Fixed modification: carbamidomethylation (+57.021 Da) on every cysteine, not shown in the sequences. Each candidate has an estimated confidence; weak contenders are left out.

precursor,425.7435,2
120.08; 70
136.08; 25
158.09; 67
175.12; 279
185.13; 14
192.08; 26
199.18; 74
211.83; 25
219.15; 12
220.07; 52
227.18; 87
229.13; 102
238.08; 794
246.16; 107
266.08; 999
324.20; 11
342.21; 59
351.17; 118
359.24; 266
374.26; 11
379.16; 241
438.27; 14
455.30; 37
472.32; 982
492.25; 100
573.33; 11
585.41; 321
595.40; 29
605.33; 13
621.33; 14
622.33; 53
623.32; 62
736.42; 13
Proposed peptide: FVTSGLAR - 0.90
PTMs: none
Calculated mass: 849.4709 Da
Precursor mass error: +1.9 ppm
Explained intensity: 19%
Backbone bonds with an ion: 3 of 7
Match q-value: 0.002
Protein's organism: Brucella abortus
Order not fixed by the main ion series: F1-G5
Peak labels: 175.12 = y1, 246.16 = y2, 359.24 = y3, 492.25 = b5, 605.33 = b6, 158.09 = y1-17, 342.21 = y3-17, 219.15 = a2, 120.08 = imm. F

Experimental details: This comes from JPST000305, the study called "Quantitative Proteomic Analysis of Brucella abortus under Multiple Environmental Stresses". In terms of species, the sample is from Brucella abortus. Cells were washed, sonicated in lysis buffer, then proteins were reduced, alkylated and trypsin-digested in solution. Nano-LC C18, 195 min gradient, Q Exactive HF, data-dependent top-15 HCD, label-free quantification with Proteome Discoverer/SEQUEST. The digest was prepared with trypsin.